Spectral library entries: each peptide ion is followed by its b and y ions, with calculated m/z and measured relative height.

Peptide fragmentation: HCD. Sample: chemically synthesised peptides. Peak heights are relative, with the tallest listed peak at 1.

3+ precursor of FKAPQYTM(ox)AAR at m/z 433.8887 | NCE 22
```text
(464.229 1.00) y4
(565.276 0.99) y5
(512.748 0.57) y9++
(728.340 0.55) y6
(317.193 0.51) y3
(283.142 0.49) y5++
(572.319 0.44) b5
(276.171 0.42) b2
(477.229 0.40) y8++
(286.663 0.28) b5++
(576.795 0.26) y10++
(364.673 0.25) y6++
(368.195 0.18) b6++
(735.382 0.17) b6
(347.208 0.16) b3
(418.719 0.16) b7++
(246.156 0.13) y2
(232.618 0.09) y4++
(175.119 0.08) y1
(856.398 0.04) y7
(428.703 0.03) y7++
(836.430 0.03) b7
(444.261 0.02) b4
```

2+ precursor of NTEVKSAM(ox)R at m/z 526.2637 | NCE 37
```text
(216.098 1.00) b2
(480.223 0.67) y4
(608.318 0.64) y5
(707.387 0.46) y6
(345.140 0.34) b3
(175.119 0.32) y1
(836.429 0.31) y7
(469.242 0.24) y8++
(354.197 0.14) y6++
(393.191 0.12) y3
(304.663 0.09) y5++
(418.718 0.08) y7++
(444.209 0.06) b4
(322.154 0.03) y2
(330.172 0.03) b6++
(659.336 0.02) b6
(937.477 0.02) y8
(730.373 0.01) b7
```

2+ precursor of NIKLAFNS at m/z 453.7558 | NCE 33
```text
(540.350 1.00) b5
(679.377 0.92) y6
(106.050 0.91) y1
(228.134 0.68) b2
(469.313 0.61) b4
(687.419 0.60) b6
(220.093 0.57) y2
(340.192 0.17) y6++
```

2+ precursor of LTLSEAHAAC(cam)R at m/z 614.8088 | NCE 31
```text
(901.394 1.00) y8
(614.283 0.72) y5
(507.743 0.67) y9++
(1014.479 0.57) y9
(685.320 0.53) y6
(558.267 0.50) y10++
(451.201 0.46) y8++
(477.224 0.41) y4
(215.139 0.40) b2
(814.362 0.40) y7
(406.187 0.20) y3
(175.119 0.11) y1
(307.645 0.09) y5++
(343.164 0.08) y6++
(1115.526 0.08) y10
(335.150 0.07) y2
(407.685 0.07) y7++
(752.394 0.05) b7
(415.255 0.04) b4
(823.431 0.04) b8
(894.468 0.03) b9
```

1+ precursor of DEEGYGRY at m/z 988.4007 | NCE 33
```text
(873.374 1.00) y7
(615.289 0.69) y5
(744.331 0.50) y6
(431.141 0.30) b4
(807.327 0.27) b7
(245.077 0.19) b2
(374.119 0.08) b3
(594.204 0.07) b5
(395.204 0.06) y3
```

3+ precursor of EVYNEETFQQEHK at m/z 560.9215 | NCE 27
```text
(726.823 1.00) y11++
(645.291 0.97) y10++
(588.270 0.47) y9++
(523.749 0.20) y8++
(917.448 0.16) y7
(459.227 0.15) y7++
(816.400 0.13) y6
(229.118 0.12) b2
(669.331 0.12) y5
(541.273 0.10) y4
(1046.490 0.10) y8
(284.172 0.08) y2
(147.113 0.06) y1
(1175.533 0.06) y9
(408.704 0.05) y6++
(413.214 0.04) y3
(776.357 0.03) y12++
(335.169 0.02) y5++
(506.225 0.02) b4
(1289.576 0.01) y10
```